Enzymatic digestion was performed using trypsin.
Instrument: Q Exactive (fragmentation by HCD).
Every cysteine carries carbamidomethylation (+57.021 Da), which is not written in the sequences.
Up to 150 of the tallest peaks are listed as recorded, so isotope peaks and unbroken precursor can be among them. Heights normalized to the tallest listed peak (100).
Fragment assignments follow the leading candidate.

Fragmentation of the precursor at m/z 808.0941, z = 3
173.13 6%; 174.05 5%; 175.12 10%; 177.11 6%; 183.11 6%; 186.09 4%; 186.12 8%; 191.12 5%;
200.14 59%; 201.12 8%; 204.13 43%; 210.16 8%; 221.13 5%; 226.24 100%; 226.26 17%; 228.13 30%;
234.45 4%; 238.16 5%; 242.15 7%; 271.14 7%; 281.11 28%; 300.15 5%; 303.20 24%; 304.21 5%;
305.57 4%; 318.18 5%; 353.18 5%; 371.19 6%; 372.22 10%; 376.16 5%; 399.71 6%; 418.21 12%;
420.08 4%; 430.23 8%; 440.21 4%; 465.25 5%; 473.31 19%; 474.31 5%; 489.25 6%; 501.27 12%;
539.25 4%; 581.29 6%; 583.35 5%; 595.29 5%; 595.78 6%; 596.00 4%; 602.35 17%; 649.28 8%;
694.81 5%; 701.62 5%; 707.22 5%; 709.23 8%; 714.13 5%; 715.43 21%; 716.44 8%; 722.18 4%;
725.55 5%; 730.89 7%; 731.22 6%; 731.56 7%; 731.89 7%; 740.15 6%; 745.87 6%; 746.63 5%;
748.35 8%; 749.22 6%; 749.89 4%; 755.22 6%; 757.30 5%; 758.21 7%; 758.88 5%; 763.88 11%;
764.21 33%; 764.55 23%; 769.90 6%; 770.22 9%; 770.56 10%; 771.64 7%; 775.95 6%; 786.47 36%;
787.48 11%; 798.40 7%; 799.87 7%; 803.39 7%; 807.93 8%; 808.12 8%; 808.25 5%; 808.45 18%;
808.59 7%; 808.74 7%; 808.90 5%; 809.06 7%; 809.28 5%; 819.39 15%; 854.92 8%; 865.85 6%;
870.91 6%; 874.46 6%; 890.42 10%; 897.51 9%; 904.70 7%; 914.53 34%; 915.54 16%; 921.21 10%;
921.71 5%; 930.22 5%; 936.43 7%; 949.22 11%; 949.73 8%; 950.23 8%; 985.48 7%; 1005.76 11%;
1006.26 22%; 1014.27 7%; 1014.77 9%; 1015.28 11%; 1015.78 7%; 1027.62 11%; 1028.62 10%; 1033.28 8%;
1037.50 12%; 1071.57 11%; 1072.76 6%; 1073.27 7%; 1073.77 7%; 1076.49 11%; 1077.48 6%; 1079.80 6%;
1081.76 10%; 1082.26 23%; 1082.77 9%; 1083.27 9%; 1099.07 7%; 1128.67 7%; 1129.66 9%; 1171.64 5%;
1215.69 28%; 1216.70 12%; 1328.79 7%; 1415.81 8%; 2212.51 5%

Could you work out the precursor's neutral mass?
Take the m/z, subtract 1.00728, multiply what remains by 3, and you get 2421.260 Da.

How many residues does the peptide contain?
23 amino acid residues.

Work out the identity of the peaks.
204.13 y2 +GK, 303.20 y3 +V, 473.31 y5 +GI, 602.35 y6 +E, 715.43 y7 +L, 786.47 y8 +A, 914.53 y9 +Q, 1027.62 y10 +L, 1128.67 y11 +T, 1215.69 y12 +S, 1328.79 y13 +L, 1415.81 y14 +S, 228.13 b2 +NI, 418.21 b3 +W[+3.9949], 489.25 b4 +A, 936.43 b8, 186.12 y2-H2O, 897.51 y9-NH3, 1076.49 b10-H2O, 1077.48 b10-NH3, 200.14 a2, 300.15 internal LEG, 371.19 internal ALEG, 376.16 internal W[+3.9949]AN, 430.23 internal STLQ, 304.21 y3 isotope, 474.31 y5 isotope, 716.44 y7 isotope, 787.48 y8 isotope, 915.54 y9 isotope, 1028.62 y10 isotope, 1129.66 y11 isotope, 1216.70 y12 isotope

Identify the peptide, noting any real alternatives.
#1 NIW[+3.9949]ANDFAASLSTLQALEGIVGK	90%

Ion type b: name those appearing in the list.
b2, b3, b4 and b8.

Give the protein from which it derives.
5-methyltetrahydropteroyltriglutamate--homocysteine methyltransferase 1 (MS1, O50008), residues 297 to 319; it is shared, with other genes numbering 1.